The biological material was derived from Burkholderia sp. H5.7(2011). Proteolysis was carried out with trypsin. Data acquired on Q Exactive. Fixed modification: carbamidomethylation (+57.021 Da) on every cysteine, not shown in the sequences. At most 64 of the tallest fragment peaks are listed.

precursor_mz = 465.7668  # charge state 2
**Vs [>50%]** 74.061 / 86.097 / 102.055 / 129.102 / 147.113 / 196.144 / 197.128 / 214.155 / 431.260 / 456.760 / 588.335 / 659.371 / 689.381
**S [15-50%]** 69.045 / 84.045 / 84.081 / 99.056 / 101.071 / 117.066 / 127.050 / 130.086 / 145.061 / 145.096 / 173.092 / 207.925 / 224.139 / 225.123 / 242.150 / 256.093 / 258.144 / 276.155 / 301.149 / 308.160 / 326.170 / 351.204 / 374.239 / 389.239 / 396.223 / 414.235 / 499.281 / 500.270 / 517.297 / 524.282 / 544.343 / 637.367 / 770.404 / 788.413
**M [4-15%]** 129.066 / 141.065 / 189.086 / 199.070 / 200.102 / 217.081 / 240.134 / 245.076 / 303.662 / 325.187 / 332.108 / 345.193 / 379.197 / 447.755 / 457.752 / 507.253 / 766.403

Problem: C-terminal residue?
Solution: Lysine, symbol K.

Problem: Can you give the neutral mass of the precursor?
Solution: Taking the proton mass 1.00728 off the m/z and then multiplying by 2 gives 929.519 Da.

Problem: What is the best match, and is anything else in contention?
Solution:
1. QLTAQLEK (99%)

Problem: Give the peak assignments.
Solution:
Imm-L/I 86.097
y(6) 689.381
y(1) 147.113
prec-H2O++ 456.760
Imm-T 74.061
y(1)-H2O 129.102
a(2) 214.155
Imm-E 102.055
y(5) 588.335
y(3) 389.239
Imm-E-H2O 84.045
b(5)-H2O 524.282
y(4) 517.297
a(1) 101.071
y(1)-NH3 130.086
Imm-K-NH3 84.081
y(2) 276.155
y(2)-H2O 258.144
y(4)-NH3 500.270
b(3)-NH3 326.170
b(2)-H2O 224.139
int TAQ 301.149
b(2)-NH3 225.123
b(6)-H2O 637.367
int TA-CO 145.096
b(4) 414.235
b(4)-H2O 396.223
b(2) 242.150
int TA 173.092
b(7)-H2O 766.403
int AQ 200.102
y(6)++ 345.193
b(3)-H2O 325.187

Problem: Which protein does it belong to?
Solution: H-NS histone (BGV66_32735, A0A118N290, Burkholderia ubonensis), residues 6 to 13.

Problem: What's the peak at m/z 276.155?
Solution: m/z 276.155 is labelled y(2), which refers to the last 2 residues (EK), charge 1+.

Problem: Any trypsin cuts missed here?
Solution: Zero missed sites.

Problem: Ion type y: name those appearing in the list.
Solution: y1, y2, y3, y4, y5 and y6.